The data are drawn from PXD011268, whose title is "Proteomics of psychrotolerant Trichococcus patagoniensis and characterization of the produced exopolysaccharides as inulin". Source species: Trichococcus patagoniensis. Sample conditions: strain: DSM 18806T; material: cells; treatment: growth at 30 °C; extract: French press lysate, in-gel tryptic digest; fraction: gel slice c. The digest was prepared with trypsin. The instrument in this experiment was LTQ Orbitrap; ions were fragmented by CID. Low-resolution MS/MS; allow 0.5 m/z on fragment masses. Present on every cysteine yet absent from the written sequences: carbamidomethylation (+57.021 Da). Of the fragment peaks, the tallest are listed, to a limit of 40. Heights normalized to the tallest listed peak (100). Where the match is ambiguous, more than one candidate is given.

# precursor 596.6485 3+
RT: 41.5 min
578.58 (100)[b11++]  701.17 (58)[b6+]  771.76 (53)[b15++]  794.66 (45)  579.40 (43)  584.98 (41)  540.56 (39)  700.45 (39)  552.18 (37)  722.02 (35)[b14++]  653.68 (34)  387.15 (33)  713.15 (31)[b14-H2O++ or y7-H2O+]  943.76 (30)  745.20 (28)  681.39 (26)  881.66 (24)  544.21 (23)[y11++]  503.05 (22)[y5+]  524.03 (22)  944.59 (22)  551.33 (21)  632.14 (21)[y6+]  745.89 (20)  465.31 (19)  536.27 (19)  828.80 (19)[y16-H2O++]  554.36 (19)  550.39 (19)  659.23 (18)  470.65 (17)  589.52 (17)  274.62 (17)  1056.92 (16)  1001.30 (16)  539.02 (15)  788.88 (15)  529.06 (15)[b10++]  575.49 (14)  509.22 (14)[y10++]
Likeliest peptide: LMDELVAGDIVEGTVAR
Certainty: 90%
Chemical formula: C76H130N20O27S
Precursor error: +5.7 ppm
Matched intensity: 35%
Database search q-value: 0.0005
From protein: SSU ribosomal protein S1P (C8U37_10772, A0A2T5ILJ9)
Species: Trichococcus patagoniensis
Precursor neutral mass: 1786.924 Da
Order not fixed by the main ion series: L1-V6, G8-I10, G13-T14, A16-R17